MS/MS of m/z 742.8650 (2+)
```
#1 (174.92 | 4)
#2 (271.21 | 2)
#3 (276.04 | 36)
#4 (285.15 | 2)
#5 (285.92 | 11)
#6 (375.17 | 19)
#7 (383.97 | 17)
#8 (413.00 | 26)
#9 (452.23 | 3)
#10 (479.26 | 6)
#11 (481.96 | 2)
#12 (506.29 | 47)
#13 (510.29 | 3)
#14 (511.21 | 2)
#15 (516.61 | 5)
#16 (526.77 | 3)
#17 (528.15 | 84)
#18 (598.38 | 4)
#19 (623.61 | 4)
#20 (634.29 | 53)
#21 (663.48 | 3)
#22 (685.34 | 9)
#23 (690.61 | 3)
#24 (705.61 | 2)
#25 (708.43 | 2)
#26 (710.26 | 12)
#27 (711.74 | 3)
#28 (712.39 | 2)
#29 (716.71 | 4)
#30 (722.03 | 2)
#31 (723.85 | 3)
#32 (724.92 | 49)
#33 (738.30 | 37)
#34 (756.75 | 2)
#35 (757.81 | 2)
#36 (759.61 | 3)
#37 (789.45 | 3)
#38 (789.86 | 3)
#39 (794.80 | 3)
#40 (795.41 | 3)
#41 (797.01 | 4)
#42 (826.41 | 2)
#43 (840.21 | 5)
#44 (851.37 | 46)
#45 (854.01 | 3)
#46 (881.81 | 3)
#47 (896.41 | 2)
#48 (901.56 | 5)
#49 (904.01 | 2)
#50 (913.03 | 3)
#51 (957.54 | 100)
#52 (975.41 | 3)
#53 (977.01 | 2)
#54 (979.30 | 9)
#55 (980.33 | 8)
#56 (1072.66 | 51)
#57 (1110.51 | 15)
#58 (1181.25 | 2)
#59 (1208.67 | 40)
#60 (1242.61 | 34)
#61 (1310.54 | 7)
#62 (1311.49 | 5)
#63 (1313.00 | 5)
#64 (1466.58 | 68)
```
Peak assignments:
y8	957.54
b5	528.15
y5	634.29
y9	1072.66
y4	506.29
b8	851.37
b7	738.30
y2	276.04
y11	1242.61
b4	413.00
y3	375.17
b10	1110.51
a7	710.26
b9	979.30
b12	1310.54
y8^2+	479.26
b12 iso1	1311.49
y1	174.92
b5-H2O	510.29
Ranked matches:
1. [Gln->pyro-Glu]-QMGLDPILQMVTR, 99%
Elemental formula: C64H109N17O19S2
Error: -25.1 ppm
Backbone bonds with an ion: 9 of 12
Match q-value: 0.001
Protein's organism: Desulfobacula toluolica
Measured neutral mass: 1483.715 Da
Residues the ladder does not order: Q1-M2, G3-L4, P6-I7

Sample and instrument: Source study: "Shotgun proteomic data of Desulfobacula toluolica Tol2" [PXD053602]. The sample was taken from Desulfobacula toluolica Tol2. Experimental condition: strain: Tol2; material: cells. Digestion was done with trypsin. Spectra from Bruker Daltonics amaZon series. Fragment m/z values are accurate only to about 0.5.